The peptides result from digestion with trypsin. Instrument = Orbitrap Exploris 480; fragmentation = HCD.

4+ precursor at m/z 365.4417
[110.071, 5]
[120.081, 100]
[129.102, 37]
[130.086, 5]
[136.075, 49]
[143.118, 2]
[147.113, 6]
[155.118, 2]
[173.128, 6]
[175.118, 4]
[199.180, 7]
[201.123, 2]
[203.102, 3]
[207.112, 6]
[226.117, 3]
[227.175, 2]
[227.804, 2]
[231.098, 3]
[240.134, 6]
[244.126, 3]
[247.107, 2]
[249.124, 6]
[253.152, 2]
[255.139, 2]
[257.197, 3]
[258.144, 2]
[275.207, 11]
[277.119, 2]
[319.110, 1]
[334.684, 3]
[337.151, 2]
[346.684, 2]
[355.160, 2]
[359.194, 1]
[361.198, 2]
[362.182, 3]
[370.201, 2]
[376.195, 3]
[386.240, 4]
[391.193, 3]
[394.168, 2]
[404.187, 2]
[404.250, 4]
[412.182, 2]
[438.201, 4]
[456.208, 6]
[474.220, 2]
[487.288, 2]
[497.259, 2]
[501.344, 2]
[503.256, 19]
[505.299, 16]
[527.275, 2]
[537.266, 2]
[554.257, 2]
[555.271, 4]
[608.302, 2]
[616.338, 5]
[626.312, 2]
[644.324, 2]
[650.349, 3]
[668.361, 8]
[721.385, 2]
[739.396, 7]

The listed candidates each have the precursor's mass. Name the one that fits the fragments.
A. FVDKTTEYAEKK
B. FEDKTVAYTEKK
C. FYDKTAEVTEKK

Option B: FEDKTVAYTEKK. The counts of b and y ions that match are 4 for A, 10 for B and 6 for C.

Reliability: 99%
Peak annotations: Imm-F = 120.08, y1-H2O = 129.10, y1-NH3 = 130.09, Imm-Y = 136.08, y1 = 147.11, internal TV-CO = 173.13, internal TV = 201.12, internal TE-CO = 203.10, internal TE = 231.10, internal EK-H2O = 240.13, a2 = 249.12, y4++ = 253.15, y2-H2O = 257.20, internal EK = 258.14, y2 = 275.21, b2 = 277.12, y5++ = 334.68, internal TEK = 359.19, y6-H2O++ = 361.20, y6++ = 370.20, y3-H2O = 386.24, y3 = 404.25, internal EDKT = 474.22, y4-H2O = 487.29, y4 = 505.30, y5-H2O = 650.35, y5 = 668.36, y6-H2O = 721.39, y6 = 739.40